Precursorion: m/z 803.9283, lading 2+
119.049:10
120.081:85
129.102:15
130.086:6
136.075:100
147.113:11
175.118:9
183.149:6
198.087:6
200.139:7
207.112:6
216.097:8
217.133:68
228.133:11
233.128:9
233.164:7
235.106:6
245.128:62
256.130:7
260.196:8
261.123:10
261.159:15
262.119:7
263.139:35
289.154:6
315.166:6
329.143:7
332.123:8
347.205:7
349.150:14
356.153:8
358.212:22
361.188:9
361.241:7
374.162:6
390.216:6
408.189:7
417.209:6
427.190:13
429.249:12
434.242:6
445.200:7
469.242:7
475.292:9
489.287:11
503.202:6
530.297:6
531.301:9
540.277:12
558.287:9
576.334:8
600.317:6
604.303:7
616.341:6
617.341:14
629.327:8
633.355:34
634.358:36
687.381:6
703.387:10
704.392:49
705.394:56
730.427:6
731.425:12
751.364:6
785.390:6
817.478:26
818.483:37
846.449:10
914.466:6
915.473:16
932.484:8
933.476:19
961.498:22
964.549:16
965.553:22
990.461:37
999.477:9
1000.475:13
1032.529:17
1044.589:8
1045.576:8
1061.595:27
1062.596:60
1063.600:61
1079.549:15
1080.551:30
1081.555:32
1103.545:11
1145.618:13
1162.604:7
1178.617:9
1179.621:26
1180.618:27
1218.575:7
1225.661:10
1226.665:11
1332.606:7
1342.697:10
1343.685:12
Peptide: FSNILAPIFAEAADK (0.90)
Modifications: none; Mass error: +1.1 ppm; Bond coverage: 7 of 14; Protein match: Endoplasmic reticulum protein 44, isoform A (ERp44, Q95TL8); Residues: 64-78; Organism: Drosophila melanogaster; Order not fixed by the main ion series: F1-S2, P7-I8, F9-D14
What each peak is: 120.081 is imm F, 129.102 is y1-H2O, 130.086 is y1-NH3, 147.113 is y1, 207.112 is a2, 235.106 is b2, 315.166 is y3-H2O, 332.123 is b3-NH3, 349.150 is b3, 558.287 is b5-NH3, 629.327 is b6-NH3, 751.364 is y7, 961.498 is y9, 1032.529 is y10, 1145.618 is y11

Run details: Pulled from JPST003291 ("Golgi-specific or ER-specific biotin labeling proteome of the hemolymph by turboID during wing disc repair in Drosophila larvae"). This one is from Drosophila melanogaster. The sample: material: larval hemolymph; genotype: fat body Mgat2-V5-TurboID (Golgi-targeted); treatment: wing disc ablation. Proteolysis: trypsin. Spectra were acquired by HCD fragmentation; the instrument was Q Exactive.